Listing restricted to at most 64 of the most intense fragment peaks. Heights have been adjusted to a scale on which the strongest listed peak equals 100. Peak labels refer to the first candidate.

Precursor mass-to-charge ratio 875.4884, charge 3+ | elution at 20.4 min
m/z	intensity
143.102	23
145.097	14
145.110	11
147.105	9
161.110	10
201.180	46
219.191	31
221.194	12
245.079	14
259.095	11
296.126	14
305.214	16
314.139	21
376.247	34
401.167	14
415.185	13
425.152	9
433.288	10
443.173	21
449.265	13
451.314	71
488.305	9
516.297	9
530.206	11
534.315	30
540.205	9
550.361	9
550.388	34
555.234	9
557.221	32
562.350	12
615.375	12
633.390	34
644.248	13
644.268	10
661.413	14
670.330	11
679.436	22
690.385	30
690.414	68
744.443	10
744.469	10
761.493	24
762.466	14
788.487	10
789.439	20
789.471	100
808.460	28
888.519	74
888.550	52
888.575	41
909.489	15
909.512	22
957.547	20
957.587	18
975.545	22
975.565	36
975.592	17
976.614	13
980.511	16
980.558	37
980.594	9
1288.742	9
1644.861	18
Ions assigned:
b6 789.47
y1 451.31
b5 690.41
b7 888.55
y6 980.56
b8 975.57
b1 376.25
y2 550.39
b4 633.39
b3 534.32
y4 808.46
y5 909.51
y3 679.44
internal-PTDE 443.17
b8-H2O 957.55
b14 1644.86
y14-H2O^2 909.49
y3-H2O 661.41
internal-SPTD 401.17
b4-H2O 615.38
b3-H2O 516.30
Matches:
1) [iTRAQ8plex]-AGTVGVVSPTDENIATEEVK[iTRAQ8plex], 0.99
PTMs: an iTRAQ 8-plex tag on the N-terminus and an iTRAQ 8-plex tag on K20
Formula: C99[13C]14H190N28[15N]2O40
Calculated monoisotopic mass: 2623.4166 Da
Matched intensity: 48%
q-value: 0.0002
Species: Arachis hypogaea
Neutral mass: 2623.443 Da
Order not fixed by the main ion series: G2-T3, P9-I14

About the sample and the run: Organism: Arachis hypogaea. The sample was digested using trypsin. Note that the instrument was TripleTOF 5600.